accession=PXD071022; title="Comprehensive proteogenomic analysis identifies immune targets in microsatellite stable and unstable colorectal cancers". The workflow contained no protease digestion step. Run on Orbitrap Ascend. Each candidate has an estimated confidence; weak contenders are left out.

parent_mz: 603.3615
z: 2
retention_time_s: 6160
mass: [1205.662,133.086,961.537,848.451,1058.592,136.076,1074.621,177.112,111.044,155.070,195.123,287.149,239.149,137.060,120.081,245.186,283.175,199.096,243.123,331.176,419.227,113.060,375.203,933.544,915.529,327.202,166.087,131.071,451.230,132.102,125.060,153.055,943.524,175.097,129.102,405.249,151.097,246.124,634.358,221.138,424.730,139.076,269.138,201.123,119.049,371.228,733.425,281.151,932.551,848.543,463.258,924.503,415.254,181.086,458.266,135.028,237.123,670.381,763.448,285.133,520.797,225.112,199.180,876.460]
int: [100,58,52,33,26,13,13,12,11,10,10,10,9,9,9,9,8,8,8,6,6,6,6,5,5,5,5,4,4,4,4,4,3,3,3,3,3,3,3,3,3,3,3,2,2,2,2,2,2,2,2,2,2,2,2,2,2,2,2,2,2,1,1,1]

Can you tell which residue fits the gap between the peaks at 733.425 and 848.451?
The interval measures 115.026 and matches aspartate (D), residue mass 115.027.

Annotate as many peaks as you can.
132.102 -> y1+ +L, 245.186 -> y2+ +L, 405.249 -> b3+ +KYL, 634.358 -> b5+ +TQ, 733.425 -> b6+ +V, 848.451 -> b7+ +D, 424.730 -> b7++, 961.537 -> b8+ +I, 1074.621 -> b9+ +L, 943.524 -> b8-H2O+, 933.544 -> a8+, 136.076 -> immonium Y

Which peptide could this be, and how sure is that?
KYLTQVDILL (99%)

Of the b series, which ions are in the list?
b3, b5, b6, b7, b8 and b9.

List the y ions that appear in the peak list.
y1 and y2.

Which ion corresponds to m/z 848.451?
For m/z 848.451, the assignment is b7+: the first 7 residues (KYLTQVD), charge 1+.

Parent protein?
Holliday junction recognition protein (HJURP, Q8NCD3), residues 149 to 158.